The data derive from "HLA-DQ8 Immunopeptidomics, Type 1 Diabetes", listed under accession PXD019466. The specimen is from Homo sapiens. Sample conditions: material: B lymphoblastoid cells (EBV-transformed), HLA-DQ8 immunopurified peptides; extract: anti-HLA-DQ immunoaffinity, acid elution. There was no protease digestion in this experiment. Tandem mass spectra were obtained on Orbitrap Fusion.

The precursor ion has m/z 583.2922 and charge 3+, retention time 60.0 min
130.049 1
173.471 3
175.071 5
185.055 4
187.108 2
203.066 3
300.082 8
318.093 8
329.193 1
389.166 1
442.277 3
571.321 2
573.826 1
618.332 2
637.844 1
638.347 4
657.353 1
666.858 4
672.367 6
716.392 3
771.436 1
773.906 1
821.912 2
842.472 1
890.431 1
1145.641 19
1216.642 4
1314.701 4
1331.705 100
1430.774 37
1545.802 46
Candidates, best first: {"DSDVGEFRAVTELGRP": "99%"}
Formula: C74H118N22O27 | Theoretical neutral mass: 1746.8537 Da | Matched intensity: 88%
Peak annotations: {"175.07": "a2", "185.06": "b2-H2O", "203.07": "b2", "300.08": "b3-H2O", "318.09": "b3", "329.19": "y3", "442.28": "y4", "571.32": "y5", "637.84": "y11^2", "657.35": "y12-H2O^2", "672.37": "y6", "771.44": "y7", "842.47": "y8", "1145.64": "y10", "1331.71": "y12", "1430.77": "y13", "1545.80": "y14"}